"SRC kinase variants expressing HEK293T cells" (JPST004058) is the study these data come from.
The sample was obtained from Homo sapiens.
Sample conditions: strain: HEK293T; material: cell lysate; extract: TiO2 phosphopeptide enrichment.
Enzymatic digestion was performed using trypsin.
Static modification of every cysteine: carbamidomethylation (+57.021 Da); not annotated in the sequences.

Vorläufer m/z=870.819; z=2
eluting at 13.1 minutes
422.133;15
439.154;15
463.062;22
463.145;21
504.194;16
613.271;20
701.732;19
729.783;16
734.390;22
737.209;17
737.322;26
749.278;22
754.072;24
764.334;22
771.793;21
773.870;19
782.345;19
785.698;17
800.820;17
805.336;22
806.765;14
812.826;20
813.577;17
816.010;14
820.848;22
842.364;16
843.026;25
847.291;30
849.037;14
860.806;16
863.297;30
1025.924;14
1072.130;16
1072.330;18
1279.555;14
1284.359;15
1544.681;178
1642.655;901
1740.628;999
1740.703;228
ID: AS[Phospho]GS[Phospho]ENEGDYNPGRK
Posterior probability: 85%
Lower-ranked matches: none in contention
Calculated mass: 1739.6189 Da
Backbone bonds with an ion: 3 of 14
Protein match: DNA topoisomerase 2-beta (TOP2B, Q02880)
Residues: 1549-1563
Precursor neutral mass: 1739.623 Da
Annotation:
1740.628	precursor
463.062	b4
734.390	y6
1072.330	b10-H3PO4
737.209	b7-H3PO4
1284.359	b11